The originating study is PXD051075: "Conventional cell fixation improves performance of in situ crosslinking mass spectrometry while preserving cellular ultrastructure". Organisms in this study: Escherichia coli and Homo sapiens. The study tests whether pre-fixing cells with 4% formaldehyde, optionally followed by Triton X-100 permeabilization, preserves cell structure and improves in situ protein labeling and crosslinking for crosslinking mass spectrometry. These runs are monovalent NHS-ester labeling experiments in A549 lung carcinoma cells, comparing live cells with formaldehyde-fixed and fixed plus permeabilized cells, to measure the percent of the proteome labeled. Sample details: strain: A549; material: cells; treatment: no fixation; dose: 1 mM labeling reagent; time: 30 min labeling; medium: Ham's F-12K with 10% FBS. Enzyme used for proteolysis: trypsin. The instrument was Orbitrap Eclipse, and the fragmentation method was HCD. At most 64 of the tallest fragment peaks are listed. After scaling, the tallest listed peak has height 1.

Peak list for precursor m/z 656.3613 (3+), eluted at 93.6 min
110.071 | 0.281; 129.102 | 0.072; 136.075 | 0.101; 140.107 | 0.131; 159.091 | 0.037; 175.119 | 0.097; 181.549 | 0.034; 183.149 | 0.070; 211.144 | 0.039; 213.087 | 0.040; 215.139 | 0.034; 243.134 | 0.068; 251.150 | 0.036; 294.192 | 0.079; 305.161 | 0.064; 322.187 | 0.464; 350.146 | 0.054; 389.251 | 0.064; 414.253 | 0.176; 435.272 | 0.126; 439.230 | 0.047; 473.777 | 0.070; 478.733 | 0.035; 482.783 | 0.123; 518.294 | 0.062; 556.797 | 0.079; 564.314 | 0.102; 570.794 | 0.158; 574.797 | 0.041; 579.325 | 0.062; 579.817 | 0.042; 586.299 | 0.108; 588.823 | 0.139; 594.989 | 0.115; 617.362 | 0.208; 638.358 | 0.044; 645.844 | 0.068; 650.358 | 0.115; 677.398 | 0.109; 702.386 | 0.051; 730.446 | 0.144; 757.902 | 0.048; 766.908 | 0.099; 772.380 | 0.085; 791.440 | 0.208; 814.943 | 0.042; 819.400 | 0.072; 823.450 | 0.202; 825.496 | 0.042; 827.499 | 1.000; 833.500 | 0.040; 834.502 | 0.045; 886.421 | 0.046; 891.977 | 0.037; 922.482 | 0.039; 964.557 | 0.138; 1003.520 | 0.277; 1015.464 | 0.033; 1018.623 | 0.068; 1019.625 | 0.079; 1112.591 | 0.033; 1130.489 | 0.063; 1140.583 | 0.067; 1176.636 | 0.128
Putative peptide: K[Propionyl]HLEINPDHPIVETLR, fairly confident, 90%
Formula: C88H143N25O26
Precursor error: -0.8 ppm
Intensity explained: 80%
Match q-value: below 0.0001
From protein: Heat shock protein HSP 90-beta (HSP90AB1, P08238)
Observed mass: 1966.062 Da
Stretches of unproven order: P7-D8, T14-L15
Fragment assignments: H immonium (110.071), y(1) (175.119), int. PI-CO (183.149), int. PI (211.144), int. PD (213.087), int. TL (215.139), int. LE (243.134), int. HL (251.150), a(2) (294.192), b(2)-NH3 (305.161), b(2) (322.187), int. PDH (350.146), y(3) (389.251), y(7)²⁺ (414.253), b(3) (435.272), y(8)-H2O²⁺ (473.777), y(8)²⁺ (482.783), y(4) (518.294), b(4) (564.314), b(9)²⁺ (570.794), y(10)-H2O²⁺ (579.817), y(10)²⁺ (588.823), y(15)³⁺ (594.989), y(5) (617.362), y(11)²⁺ (645.844), prec-H2O³⁺ (650.358), b(5) (677.398), y(12)²⁺ (702.386), y(6) (730.446), y(13)-H2O²⁺ (757.902), y(13)²⁺ (766.908), b(6) (791.440), y(14)-NH3²⁺ (814.943), y(14)²⁺ (823.450), y(7) (827.499), y(15)²⁺ (891.977), y(8) (964.557), b(8) (1003.520), a(9) (1112.591), b(9) (1140.583), y(10) (1176.636)